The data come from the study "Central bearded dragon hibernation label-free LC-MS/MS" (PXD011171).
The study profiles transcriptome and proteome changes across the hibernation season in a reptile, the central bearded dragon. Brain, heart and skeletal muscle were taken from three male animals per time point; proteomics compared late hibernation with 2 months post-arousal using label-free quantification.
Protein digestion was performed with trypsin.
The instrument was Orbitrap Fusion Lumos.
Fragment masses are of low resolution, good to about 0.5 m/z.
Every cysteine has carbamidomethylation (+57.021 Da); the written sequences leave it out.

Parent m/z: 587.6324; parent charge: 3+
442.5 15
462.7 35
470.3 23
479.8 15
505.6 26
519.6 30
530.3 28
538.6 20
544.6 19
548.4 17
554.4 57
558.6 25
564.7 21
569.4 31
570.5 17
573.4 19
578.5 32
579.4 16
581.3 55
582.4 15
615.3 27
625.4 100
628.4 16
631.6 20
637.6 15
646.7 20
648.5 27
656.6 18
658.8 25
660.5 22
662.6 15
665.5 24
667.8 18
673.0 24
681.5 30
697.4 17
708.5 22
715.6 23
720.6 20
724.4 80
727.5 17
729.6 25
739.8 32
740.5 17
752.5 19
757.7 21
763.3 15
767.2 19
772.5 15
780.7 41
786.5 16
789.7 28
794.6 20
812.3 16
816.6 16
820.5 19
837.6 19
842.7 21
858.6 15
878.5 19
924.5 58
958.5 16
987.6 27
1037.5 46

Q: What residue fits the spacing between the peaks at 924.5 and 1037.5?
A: Gap 113.0: leucine or isoleucine (L/I), residue mass 113.1.

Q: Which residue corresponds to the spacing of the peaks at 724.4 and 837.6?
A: The gap is 113.2, which matches leucine or isoleucine (L/I), residue mass 113.1.

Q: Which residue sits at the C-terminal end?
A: Arginine, written R.

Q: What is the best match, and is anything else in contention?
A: KHEAIETDIVAYSER
Match confidence: secure

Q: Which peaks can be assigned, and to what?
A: y4 554.4, y5 625.4, y6 724.4, y7 837.6, y11++ 648.5, b6 708.5, b8 924.5, b8++ 462.7, b9 1037.5, b9++ 519.6, b13++ 729.6

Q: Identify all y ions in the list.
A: y4, y5, y6, y7 and y11.

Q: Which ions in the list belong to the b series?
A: b6, b8, b9 and b13.